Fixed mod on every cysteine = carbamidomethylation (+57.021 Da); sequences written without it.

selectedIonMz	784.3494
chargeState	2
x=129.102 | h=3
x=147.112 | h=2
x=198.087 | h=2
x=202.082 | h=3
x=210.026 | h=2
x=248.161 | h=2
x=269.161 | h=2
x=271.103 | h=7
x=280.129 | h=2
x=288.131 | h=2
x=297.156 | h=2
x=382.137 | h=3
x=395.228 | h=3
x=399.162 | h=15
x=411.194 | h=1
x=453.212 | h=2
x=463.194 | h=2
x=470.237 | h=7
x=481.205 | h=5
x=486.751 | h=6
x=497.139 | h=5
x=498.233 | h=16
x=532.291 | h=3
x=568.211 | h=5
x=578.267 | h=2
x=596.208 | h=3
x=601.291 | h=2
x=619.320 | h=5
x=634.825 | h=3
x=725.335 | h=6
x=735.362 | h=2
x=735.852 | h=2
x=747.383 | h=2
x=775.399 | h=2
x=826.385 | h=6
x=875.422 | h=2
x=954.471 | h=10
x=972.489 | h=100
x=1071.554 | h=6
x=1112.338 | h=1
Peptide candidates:
- SNS[Phospho]QVPQQSHFTK (0.98)
Mods: phosphorylation on S3; Formula: C63H99N20O25P; Error: +0.9 ppm; Bond coverage: 10 of 12; Protein match: Transcription termination factor 2 (TTF2, Q9UNY4); Taxon: Homo sapiens; Measured neutral mass: 1566.684 Da; Order not fixed by the main ion series: S1-N2, S3-Q4
Matched peaks: {"y1": 147.112, "y2": 248.161, "y3": 395.228, "y4": 532.291, "y5": 619.320, "y6": 747.383, "y7": 875.422, "y8": 972.489, "y8²⁺": 486.751, "y9": 1071.554, "b2": 202.082, "b4": 497.139, "b5": 596.208, "y1-H2O": 129.102, "y8-H2O": 954.471, "y11-H3PO4²⁺": 634.825, "b3-H3PO4": 271.103, "b4-H3PO4": 399.162, "b5-H3PO4": 498.233, "a5": 568.211, "precursor-H3PO4²⁺": 735.362, "int(PQQSH)": 578.267, "int(PQQSHF)": 725.335, "precursor-H3PO4²⁺ M+1": 735.852}

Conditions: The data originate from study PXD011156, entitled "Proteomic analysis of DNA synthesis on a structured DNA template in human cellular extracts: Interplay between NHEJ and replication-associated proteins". Sample organism: Homo sapiens. Analysis was carried out on Q Exactive.